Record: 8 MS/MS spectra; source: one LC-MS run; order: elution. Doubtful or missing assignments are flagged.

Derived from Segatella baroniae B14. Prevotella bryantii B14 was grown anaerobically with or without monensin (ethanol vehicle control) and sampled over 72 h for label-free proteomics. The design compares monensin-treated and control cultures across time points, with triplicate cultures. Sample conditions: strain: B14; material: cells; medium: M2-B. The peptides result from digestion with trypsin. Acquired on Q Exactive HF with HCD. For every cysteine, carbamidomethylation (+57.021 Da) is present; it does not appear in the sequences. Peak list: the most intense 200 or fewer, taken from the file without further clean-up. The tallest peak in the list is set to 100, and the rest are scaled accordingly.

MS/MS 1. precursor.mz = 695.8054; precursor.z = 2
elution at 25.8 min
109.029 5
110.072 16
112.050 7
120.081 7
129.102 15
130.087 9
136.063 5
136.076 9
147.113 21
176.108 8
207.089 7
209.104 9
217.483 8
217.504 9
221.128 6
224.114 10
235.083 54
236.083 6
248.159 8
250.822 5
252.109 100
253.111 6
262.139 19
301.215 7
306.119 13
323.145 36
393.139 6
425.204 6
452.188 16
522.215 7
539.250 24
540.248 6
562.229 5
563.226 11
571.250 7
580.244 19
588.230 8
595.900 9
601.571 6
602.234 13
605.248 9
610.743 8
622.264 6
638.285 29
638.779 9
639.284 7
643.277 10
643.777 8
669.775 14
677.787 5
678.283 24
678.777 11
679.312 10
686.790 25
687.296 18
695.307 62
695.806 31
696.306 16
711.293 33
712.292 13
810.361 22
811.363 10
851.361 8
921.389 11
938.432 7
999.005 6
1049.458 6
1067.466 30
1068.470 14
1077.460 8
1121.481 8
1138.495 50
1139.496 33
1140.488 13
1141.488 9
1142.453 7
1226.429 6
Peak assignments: 147.113 = y(1), 262.139 = y(2), 425.204 = y(3), 539.250 = y(4), 711.293 = y(6), 810.361 = y(7), 938.432 = y(8), 1067.466 = y(9), 1138.495 = y(10), 638.285 = y(11)^2, 252.109 = b(2), 323.145 = b(3), 452.188 = b(4), 580.244 = b(5), 679.312 = b(6), 851.361 = b(8), 622.264 = b(11)^2, 129.102 = y(1)-H2O, 130.087 = y(1)-NH3, 522.215 = y(4)-NH3, 921.389 = y(8)-NH3, 1049.458 = y(9)-H2O, 1121.481 = y(10)-NH3, 235.083 = b(2)-NH3, 306.119 = b(3)-NH3, 562.229 = b(5)-H2O, 563.226 = b(5)-NH3, 224.114 = a(2), 686.790 = prec-NH3^2, 695.307 = prec^2, 209.104 = internal HA, 393.139 = internal DNY, 110.072 = imm. H, 136.076 = imm. Y, 236.083 = b(2)-NH3 iso1, 253.111 = b(2) iso1, 687.296 = prec-NH3^2 iso1, 695.806 = prec^2 iso1, 696.306 = prec^2 iso2, 712.292 = y(6) iso1, 811.363 = y(7) iso1, 1068.470 = y(9) iso1, 1139.496 = y(10) iso1
Peptide call: NHAEQVGDNYDK as its M+1 isotope 0.99

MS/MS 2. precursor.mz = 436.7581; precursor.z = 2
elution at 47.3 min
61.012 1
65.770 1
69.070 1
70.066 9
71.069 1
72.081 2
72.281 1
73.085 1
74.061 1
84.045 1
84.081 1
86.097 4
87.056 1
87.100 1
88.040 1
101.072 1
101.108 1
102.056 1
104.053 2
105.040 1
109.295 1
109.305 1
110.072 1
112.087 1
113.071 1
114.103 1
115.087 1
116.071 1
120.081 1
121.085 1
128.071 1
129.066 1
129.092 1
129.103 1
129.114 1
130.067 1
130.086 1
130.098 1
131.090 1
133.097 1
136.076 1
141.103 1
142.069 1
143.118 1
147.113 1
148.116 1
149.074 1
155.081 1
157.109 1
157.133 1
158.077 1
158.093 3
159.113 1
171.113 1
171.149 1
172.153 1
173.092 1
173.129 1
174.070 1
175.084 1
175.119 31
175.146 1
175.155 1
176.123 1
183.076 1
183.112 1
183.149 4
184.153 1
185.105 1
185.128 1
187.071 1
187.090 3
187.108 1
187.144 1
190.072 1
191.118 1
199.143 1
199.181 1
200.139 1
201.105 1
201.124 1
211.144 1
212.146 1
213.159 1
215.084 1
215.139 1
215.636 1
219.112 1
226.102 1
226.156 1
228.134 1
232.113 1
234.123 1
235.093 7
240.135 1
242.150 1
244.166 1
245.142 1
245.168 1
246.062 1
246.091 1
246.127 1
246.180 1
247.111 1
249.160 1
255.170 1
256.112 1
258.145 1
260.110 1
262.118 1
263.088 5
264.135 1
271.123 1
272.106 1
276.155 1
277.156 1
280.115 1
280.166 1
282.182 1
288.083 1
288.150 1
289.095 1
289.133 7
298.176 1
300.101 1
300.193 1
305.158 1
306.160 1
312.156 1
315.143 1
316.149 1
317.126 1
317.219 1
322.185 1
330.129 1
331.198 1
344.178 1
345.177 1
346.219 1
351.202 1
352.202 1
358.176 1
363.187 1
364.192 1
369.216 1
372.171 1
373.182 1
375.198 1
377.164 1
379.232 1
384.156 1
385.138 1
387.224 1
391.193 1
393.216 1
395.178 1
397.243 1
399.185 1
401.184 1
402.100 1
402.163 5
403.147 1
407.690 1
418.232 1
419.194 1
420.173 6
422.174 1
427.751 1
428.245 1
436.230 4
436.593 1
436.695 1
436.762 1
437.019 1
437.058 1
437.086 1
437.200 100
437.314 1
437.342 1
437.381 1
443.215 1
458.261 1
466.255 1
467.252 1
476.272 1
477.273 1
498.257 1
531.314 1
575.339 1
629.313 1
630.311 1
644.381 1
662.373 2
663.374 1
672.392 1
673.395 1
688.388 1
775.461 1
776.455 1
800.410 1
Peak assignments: 147.113 = y(1), 276.155 = y(2), 363.187 = y(3), 476.272 = y(4), 575.339 = y(5), 662.373 = y(6), 775.461 = y(7), 211.144 = b(2), 298.176 = b(3), 397.243 = b(4), 129.103 = y(1)-H2O, 130.086 = y(1)-NH3, 258.145 = y(2)-H2O, 345.177 = y(3)-H2O, 458.261 = y(4)-H2O, 280.166 = b(3)-H2O, 379.232 = b(4)-H2O, 183.149 = a(2), 427.751 = prec-H2O^2, 428.245 = prec-NH3^2, 436.762 = prec^2, 282.182 = internal LSV-H2O, 300.193 = internal LSV, 387.224 = internal SVLS, 70.066 = imm. P, 72.081 = imm. V, 84.045 = imm. E-H2O, 84.081 = imm. K-NH3, 86.097 = imm. L/I, 101.108 = imm. K, 102.056 = imm. E, 71.069 = imm. P iso1, 73.085 = imm. V iso1, 87.100 = imm. L/I iso1, 131.090 = y(1)-NH3 iso1, 148.116 = y(1) iso1, 184.153 = a(2) iso1, 212.146 = b(2) iso1, 277.156 = y(2) iso1, 364.192 = y(3) iso1, 477.273 = y(4) iso1, 663.374 = y(6) iso1
Peptide call: PLSVLSEK 0.90

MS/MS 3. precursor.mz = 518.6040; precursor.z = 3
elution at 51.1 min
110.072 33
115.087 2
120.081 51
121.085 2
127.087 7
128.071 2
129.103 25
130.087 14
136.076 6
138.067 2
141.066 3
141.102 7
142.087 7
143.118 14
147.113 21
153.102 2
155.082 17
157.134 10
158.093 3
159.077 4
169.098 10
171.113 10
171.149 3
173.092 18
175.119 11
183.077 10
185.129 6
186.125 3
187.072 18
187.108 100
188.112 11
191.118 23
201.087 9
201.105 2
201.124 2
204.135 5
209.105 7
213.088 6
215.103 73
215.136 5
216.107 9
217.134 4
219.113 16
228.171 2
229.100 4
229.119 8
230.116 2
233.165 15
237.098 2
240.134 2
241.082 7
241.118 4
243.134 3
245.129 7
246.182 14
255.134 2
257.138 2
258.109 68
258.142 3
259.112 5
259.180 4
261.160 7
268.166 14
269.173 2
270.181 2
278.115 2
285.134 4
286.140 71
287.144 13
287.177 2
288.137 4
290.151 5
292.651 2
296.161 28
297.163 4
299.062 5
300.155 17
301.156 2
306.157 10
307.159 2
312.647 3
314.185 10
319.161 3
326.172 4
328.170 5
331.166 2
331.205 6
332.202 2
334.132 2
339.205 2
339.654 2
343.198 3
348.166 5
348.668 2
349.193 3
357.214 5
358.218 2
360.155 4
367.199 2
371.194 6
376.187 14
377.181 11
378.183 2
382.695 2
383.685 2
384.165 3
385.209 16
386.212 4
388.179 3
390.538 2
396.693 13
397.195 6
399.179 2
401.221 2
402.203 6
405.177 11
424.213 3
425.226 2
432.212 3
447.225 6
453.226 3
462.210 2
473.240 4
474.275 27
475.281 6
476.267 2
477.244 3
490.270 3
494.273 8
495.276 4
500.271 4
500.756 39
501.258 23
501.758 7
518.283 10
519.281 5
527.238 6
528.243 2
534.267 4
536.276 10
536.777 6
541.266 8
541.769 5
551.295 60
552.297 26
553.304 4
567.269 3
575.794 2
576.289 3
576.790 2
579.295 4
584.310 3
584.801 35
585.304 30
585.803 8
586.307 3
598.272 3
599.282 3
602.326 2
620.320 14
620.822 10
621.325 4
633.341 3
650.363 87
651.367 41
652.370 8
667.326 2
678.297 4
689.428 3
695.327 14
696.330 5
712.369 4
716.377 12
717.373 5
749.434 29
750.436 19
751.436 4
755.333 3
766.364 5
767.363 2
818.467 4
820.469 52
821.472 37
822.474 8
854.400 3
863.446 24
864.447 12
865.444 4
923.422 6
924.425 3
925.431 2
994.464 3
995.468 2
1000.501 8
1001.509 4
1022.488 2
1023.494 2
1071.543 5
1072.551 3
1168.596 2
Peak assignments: 147.113 = y(1), 246.182 = y(2), 474.275 = y(4), 716.377 = y(6), 863.446 = y(7), 1000.501 = y(8), 500.756 = y(8)^2, 1071.543 = y(9), 536.276 = y(9)^2, 1168.596 = y(10), 584.801 = y(10)^2, 620.320 = y(11)^2, 201.087 = b(2), 385.209 = b(4), 129.103 = y(1)-H2O, 130.087 = y(1)-NH3, 228.171 = y(2)-H2O, 576.289 = y(10)-NH3^2, 183.077 = b(2)-H2O, 296.161 = b(3)-H2O, 367.199 = b(4)-H2O, 173.092 = a(2), 357.214 = a(4), 240.134 = internal APA, 306.157 = internal PAH, 328.170 = internal PMV, 399.179 = internal HFN, 453.226 = internal PAHF, 527.238 = internal HFNQ, 567.269 = internal PAHFN, 695.327 = internal PAHFNQ, 110.072 = imm. H, 120.081 = imm. F, 121.085 = imm. F iso1, 297.163 = b(3)-H2O iso1, 307.159 = internal PAH iso1, 358.218 = a(4) iso1, 386.212 = b(4) iso1, 475.281 = y(4) iso1, 501.258 = y(8)^2 iso1, 501.758 = y(8)^2 iso2, 528.243 = internal HFNQ iso1, 536.777 = y(9)^2 iso1, 576.790 = y(10)-NH3^2 iso1, 585.304 = y(10)^2 iso1, 585.803 = y(10)^2 iso2, 586.307 = y(10)^2 iso3, 620.822 = y(11)^2 iso1, 621.325 = y(11)^2 iso2, 696.330 = internal PAHFNQ iso1, 864.447 = y(7) iso1, 865.444 = y(7) iso2, 1001.509 = y(8) iso1, 1072.551 = y(9) iso1
Peptide call: EALAPAHFNQPMVK as its M+1 isotope 0.99

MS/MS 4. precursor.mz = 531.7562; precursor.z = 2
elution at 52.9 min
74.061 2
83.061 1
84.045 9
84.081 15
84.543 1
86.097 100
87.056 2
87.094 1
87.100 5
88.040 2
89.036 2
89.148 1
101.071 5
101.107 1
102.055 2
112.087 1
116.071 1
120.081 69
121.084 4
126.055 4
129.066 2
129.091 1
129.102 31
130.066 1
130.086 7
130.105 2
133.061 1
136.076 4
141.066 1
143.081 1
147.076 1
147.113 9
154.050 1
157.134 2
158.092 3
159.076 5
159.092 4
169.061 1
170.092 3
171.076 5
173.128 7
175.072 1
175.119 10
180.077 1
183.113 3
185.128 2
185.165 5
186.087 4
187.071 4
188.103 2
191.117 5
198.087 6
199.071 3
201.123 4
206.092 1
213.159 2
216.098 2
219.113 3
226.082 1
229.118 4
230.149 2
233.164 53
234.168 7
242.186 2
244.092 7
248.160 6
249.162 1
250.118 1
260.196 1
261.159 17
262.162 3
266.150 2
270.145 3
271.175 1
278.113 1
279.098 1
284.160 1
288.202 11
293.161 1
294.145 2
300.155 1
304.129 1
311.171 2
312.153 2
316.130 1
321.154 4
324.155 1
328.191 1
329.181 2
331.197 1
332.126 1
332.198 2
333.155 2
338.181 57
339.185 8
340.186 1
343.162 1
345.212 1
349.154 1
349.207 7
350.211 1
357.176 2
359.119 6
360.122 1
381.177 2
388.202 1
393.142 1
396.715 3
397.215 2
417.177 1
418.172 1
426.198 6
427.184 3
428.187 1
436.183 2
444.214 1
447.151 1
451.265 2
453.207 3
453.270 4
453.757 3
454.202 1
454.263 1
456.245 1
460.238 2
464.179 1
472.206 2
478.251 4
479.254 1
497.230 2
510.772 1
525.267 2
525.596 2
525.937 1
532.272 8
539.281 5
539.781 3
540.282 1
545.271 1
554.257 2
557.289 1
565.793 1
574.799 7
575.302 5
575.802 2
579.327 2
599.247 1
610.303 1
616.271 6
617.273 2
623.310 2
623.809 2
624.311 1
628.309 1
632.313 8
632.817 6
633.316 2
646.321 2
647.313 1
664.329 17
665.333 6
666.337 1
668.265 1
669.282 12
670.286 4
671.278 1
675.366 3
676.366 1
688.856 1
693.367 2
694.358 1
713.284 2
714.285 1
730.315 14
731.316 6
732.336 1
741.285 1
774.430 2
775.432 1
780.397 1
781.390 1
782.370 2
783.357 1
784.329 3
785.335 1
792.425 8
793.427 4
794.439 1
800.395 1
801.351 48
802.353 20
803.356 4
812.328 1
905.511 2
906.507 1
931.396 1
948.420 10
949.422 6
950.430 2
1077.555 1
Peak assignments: 175.119 = y(1), 338.181 = y(2), 453.207 = y(3), 616.271 = y(4), 730.315 = y(5), 801.351 = y(6), 948.420 = y(7), 261.159 = b(2), 332.198 = b(3), 158.092 = y(1)-NH3, 321.154 = y(2)-NH3, 436.183 = y(3)-NH3, 599.247 = y(4)-NH3, 713.284 = y(5)-NH3, 784.329 = y(6)-NH3, 931.396 = y(7)-NH3, 233.164 = a(2), 186.087 = internal AN, 191.117 = internal FA-CO, 219.113 = internal FA, 250.118 = internal NY-CO, 278.113 = internal NY, 279.098 = internal YD, 333.155 = internal FAN, 393.142 = internal NYD, 464.179 = internal ANYD, 86.097 = imm. L/I, 87.056 = imm. N, 88.040 = imm. D, 112.087 = imm. R-NH3, 120.081 = imm. F, 136.076 = imm. Y, 87.100 = imm. L/I iso1, 121.084 = imm. F iso1, 234.168 = a(2) iso1, 262.162 = b(2) iso1, 339.185 = y(2) iso1, 340.186 = y(2) iso2, 617.273 = y(4) iso1, 714.285 = y(5)-NH3 iso1, 731.316 = y(5) iso1, 785.335 = y(6)-NH3 iso1, 802.353 = y(6) iso1, 803.356 = y(6) iso2, 949.422 = y(7) iso1, 950.430 = y(7) iso2
Peptide call: LFANYDYR as its M+1 isotope 0.99

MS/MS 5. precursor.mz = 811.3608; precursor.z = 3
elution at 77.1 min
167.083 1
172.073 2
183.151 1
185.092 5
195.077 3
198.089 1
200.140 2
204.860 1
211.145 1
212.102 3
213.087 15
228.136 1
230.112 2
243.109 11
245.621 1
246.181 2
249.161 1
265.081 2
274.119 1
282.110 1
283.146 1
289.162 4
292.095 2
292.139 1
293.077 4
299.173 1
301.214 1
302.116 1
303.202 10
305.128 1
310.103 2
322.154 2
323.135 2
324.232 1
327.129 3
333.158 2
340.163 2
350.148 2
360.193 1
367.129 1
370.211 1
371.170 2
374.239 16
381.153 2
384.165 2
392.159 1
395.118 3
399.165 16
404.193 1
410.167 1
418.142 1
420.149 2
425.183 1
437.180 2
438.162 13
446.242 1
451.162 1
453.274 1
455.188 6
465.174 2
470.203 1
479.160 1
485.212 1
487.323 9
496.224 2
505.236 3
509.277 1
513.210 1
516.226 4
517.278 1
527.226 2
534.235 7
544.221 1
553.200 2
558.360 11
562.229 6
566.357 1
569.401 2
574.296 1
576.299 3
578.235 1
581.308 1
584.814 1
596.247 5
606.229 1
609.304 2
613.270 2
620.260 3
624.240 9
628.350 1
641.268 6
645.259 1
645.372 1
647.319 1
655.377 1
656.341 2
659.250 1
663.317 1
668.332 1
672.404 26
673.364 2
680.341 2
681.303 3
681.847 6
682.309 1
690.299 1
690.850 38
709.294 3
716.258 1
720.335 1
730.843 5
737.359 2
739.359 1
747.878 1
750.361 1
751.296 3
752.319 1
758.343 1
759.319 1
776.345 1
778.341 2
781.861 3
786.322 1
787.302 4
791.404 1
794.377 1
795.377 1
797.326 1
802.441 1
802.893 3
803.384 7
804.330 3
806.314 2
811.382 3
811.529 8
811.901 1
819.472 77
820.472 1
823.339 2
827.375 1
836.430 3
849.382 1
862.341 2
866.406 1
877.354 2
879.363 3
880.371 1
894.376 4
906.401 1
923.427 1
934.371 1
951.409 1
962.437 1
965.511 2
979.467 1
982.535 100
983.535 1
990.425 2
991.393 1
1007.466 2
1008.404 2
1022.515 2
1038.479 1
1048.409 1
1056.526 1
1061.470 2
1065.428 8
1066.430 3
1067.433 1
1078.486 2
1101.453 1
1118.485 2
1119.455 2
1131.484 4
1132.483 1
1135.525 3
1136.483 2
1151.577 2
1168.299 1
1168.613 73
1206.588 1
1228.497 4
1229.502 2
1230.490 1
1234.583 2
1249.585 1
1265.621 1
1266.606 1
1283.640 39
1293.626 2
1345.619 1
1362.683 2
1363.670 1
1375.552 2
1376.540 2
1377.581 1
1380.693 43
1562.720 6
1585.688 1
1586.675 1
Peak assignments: 289.162 = y(2), 404.193 = y(3), 505.236 = y(4), 620.260 = y(5), 751.296 = y(6), 879.363 = y(7), 1008.404 = y(8), 1065.428 = y(9), 1228.497 = y(10), 1375.552 = y(11), 1585.688 = y(13), 228.136 = b(2), 645.259 = b(6), 758.343 = b(7), 862.341 = y(7)-NH3, 1048.409 = y(9)-NH3, 606.229 = y(10)-NH3^2, 513.210 = b(5)-NH3, 827.375 = b(8)-H2O, 1038.479 = b(10)-NH3, 200.140 = a(2), 880.371 = y(7) iso1, 1066.430 = y(9) iso1, 1067.433 = y(9) iso2, 1229.502 = y(10) iso1
Peptide call: NINGMDISPLFYGEQMDTDNR as its M+2 isotope 0.55; or NIN(deam)GMDISPLFYGEQMDTDNR as its M+1 isotope 0.20
Either deamidation, or the instrument picked a heavier isotope.

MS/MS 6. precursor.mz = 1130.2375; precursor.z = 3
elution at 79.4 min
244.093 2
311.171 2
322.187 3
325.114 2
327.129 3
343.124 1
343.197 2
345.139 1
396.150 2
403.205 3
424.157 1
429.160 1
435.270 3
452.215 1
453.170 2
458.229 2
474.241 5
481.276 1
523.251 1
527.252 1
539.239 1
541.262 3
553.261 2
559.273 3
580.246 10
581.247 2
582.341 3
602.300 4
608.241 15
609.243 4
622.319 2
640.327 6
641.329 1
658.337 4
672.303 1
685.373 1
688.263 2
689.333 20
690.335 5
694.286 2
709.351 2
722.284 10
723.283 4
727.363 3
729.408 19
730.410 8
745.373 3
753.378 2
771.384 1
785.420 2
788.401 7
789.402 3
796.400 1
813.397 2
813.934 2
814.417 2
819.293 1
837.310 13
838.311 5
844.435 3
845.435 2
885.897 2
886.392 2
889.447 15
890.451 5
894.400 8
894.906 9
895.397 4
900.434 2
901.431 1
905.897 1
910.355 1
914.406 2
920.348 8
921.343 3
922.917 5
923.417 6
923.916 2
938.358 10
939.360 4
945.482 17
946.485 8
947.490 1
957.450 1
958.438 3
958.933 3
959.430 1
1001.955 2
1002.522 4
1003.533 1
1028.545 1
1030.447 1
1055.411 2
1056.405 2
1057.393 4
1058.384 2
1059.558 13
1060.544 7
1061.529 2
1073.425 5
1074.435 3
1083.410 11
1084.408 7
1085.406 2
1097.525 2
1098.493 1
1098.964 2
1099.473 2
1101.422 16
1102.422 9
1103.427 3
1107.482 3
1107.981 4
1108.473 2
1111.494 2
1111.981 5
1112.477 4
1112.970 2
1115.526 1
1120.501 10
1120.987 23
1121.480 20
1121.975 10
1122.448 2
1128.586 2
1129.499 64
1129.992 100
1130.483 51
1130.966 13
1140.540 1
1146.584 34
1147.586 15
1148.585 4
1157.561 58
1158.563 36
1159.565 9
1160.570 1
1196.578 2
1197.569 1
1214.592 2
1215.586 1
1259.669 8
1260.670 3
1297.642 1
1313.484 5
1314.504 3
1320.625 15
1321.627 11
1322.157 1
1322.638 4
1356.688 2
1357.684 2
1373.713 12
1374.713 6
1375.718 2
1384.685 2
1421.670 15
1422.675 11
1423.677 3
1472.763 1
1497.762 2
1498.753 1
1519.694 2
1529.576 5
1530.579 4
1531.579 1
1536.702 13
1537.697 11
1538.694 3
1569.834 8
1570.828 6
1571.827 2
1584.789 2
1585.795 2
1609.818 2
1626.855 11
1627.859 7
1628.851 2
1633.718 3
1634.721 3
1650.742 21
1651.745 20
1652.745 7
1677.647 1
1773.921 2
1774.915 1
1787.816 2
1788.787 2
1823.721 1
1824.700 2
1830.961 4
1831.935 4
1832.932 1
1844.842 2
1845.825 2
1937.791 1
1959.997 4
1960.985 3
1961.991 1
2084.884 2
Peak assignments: 403.205 = y(3), 474.241 = y(4), 602.300 = y(5), 689.333 = y(6), 788.401 = y(7), 889.447 = y(8), 1059.558 = y(10), 1146.584 = y(11), 1259.669 = y(12), 1373.713 = y(13), 1569.834 = y(15), 785.420 = y(15)^2, 1626.855 = y(16), 813.934 = y(16)^2, 1773.921 = y(17), 1959.997 = y(19), 343.197 = b(3), 458.229 = b(4), 559.273 = b(5), 658.337 = b(6), 745.373 = b(7), 957.450 = b(9), 1115.526 = b(11), 1214.592 = b(12), 672.303 = y(6)-NH3, 1356.688 = y(13)-NH3, 1609.818 = y(16)-NH3, 541.262 = b(5)-H2O, 640.327 = b(6)-H2O, 727.363 = b(7)-H2O, 1098.493 = b(11)-NH3, 1196.578 = b(12)-H2O, 311.171 = internal PVN, 327.129 = internal QDT-H2O, 345.139 = internal QDT, 641.329 = b(6)-H2O iso1, 690.335 = y(6) iso1, 789.402 = y(7) iso1, 890.451 = y(8) iso1, 1147.586 = y(11) iso1, 1148.585 = y(11) iso2, 1215.586 = b(12) iso1, 1260.670 = y(12) iso1, 1357.684 = y(13)-NH3 iso1, 1374.713 = y(13) iso1, 1375.718 = y(13) iso2, 1570.828 = y(15) iso1, 1571.827 = y(15) iso2, 1627.859 = y(16) iso1, 1628.851 = y(16) iso2, 1774.915 = y(17) iso1, 1960.985 = y(19) iso1, 1961.991 = y(19) iso2
Peptide call: TIQDTVSPDGTVTIEGFGPVNISGLTVSQANNR as its M+1 isotope 0.99

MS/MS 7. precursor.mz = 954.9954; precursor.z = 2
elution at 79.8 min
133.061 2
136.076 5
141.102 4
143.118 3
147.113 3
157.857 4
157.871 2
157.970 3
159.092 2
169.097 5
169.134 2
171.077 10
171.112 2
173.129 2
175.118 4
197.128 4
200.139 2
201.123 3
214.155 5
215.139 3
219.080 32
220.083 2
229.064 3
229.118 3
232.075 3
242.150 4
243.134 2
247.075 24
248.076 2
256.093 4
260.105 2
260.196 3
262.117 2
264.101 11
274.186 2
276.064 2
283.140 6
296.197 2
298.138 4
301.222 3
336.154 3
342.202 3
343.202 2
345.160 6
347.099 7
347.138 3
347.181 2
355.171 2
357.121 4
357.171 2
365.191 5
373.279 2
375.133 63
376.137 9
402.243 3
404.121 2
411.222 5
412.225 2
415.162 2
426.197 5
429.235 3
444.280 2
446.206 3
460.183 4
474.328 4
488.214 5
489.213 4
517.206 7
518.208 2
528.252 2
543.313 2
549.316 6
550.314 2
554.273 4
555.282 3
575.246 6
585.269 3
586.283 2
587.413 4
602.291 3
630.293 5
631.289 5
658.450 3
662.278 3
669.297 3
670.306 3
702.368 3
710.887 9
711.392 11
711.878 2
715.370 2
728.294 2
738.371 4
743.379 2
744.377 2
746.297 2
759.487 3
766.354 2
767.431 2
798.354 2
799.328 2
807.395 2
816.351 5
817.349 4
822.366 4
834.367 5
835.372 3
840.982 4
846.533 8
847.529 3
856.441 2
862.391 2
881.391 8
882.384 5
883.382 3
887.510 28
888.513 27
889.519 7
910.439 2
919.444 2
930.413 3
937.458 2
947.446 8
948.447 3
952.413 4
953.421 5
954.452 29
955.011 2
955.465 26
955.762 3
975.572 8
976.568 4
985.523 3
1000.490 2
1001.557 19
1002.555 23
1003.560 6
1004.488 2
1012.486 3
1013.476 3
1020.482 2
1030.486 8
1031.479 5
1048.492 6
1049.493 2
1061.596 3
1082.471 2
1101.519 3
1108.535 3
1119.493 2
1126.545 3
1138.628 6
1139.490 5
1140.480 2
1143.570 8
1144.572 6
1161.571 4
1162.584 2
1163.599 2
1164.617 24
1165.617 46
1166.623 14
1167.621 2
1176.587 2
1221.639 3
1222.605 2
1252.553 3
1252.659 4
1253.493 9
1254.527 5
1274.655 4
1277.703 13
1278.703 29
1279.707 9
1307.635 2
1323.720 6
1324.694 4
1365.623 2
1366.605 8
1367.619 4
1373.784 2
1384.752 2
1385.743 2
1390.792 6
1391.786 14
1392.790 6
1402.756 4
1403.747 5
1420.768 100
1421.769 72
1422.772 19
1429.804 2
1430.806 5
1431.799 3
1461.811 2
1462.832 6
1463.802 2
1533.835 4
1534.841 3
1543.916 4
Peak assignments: 147.113 = y(1), 260.196 = y(2), 373.279 = y(3), 474.328 = y(4), 587.413 = y(5), 658.450 = y(6), 846.533 = y(8), 975.572 = y(9), 1138.628 = y(10), 1323.720 = y(12), 1420.768 = y(13), 710.887 = y(13)^2, 767.431 = y(14)^2, 247.075 = b(2), 375.133 = b(3), 488.214 = b(4), 585.269 = b(5), 1402.756 = y(13)-H2O, 1403.747 = y(13)-NH3, 702.368 = y(13)-NH3^2, 229.064 = b(2)-H2O, 357.121 = b(3)-H2O, 219.080 = a(2), 347.138 = a(3), 283.140 = internal PAN, 446.206 = internal PANY, 575.246 = internal PANYE, 662.278 = internal PANYES, 136.076 = imm. Y, 220.083 = a(2) iso1, 248.076 = b(2) iso1, 376.137 = b(3) iso1, 711.392 = y(13)^2 iso1, 847.529 = y(8) iso1, 976.568 = y(9) iso1, 1421.769 = y(13) iso1, 1422.772 = y(13) iso2
Peptide call: DMQIPANYESTALTLLK as its M+1 isotope 0.99

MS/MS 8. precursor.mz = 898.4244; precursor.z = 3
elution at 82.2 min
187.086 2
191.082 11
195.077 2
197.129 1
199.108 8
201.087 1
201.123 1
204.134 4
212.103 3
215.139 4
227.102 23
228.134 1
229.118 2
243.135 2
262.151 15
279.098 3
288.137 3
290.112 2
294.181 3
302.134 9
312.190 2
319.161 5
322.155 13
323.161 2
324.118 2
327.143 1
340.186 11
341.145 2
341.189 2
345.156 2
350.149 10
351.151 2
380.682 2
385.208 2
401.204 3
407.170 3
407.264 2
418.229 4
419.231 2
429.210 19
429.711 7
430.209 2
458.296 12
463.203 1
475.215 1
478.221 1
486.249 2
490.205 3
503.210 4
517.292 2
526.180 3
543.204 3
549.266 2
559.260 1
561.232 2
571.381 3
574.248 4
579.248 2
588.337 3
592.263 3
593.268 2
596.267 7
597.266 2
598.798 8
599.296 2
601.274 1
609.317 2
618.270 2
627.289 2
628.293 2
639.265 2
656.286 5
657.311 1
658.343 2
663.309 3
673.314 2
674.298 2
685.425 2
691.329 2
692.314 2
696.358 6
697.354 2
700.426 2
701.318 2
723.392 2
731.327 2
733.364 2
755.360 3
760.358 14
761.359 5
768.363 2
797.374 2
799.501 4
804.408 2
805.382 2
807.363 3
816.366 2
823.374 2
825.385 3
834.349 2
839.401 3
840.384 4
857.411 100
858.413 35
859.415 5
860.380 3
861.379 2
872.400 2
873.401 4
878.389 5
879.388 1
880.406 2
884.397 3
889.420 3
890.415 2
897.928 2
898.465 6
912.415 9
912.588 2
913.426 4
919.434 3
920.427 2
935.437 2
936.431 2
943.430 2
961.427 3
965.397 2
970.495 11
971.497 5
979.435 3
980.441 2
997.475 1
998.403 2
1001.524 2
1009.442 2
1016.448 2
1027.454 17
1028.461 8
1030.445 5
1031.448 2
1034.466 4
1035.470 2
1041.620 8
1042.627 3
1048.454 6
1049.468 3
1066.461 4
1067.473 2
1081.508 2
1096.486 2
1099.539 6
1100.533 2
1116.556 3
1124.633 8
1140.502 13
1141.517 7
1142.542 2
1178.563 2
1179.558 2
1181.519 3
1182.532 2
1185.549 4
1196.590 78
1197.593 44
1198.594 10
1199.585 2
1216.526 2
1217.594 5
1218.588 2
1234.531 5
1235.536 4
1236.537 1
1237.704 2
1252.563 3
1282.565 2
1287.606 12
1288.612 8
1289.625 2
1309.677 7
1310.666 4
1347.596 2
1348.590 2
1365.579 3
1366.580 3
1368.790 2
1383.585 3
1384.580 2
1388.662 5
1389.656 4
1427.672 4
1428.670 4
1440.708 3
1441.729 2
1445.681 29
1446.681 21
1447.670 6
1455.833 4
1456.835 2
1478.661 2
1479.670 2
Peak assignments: 262.151 = y(2), 478.221 = y(4), 549.266 = y(5), 663.309 = y(6), 760.358 = y(7), 380.682 = y(7)^2, 857.411 = y(8), 429.210 = y(8)^2, 970.495 = y(9), 1099.539 = y(10), 1196.590 = y(11), 598.798 = y(11)^2, 1309.677 = y(12), 1440.708 = y(13), 302.134 = b(3), 401.204 = b(4), 674.298 = b(7), 731.327 = b(8), 878.389 = b(9), 979.435 = b(10), 1066.461 = b(11), 1383.585 = b(13), 839.401 = y(8)-H2O, 840.384 = y(8)-NH3, 1179.558 = y(11)-NH3, 805.382 = y(14)-NH3^2, 656.286 = b(7)-H2O, 860.380 = b(9)-H2O, 961.427 = b(10)-H2O, 1048.454 = b(11)-H2O, 1234.531 = b(12)-H2O, 1365.579 = b(13)-H2O, 1478.661 = b(14)-H2O, 199.108 = internal PE-CO, 201.087 = internal AE, 201.123 = internal EV-CO, 212.103 = internal PN, 215.139 = internal EL-CO, 227.102 = internal PE, 229.118 = internal EV, 243.135 = internal EL, 340.186 = internal LPE, 596.267 = internal PPNATD, 341.189 = internal LPE iso1, 429.711 = y(8)^2 iso1, 430.209 = y(8)^2 iso2, 597.266 = internal PPNATD iso1, 599.296 = y(11)^2 iso1, 761.359 = y(7) iso1, 858.413 = y(8) iso1, 859.415 = y(8) iso2, 861.379 = b(9)-H2O iso1, 879.388 = b(9) iso1, 971.497 = y(9) iso1, 980.441 = b(10) iso1, 1067.473 = b(11) iso1, 1100.533 = y(10) iso1, 1197.593 = y(11) iso1, 1198.594 = y(11) iso2, 1235.536 = b(12)-H2O iso1, 1236.537 = b(12)-H2O iso2, 1366.580 = b(13)-H2O iso1, 1384.580 = b(13) iso1, 1479.670 = b(14)-H2O iso1
Peptide call: TAEVSADGFTSWMLPELPPNATDSR as its M+1 isotope 0.99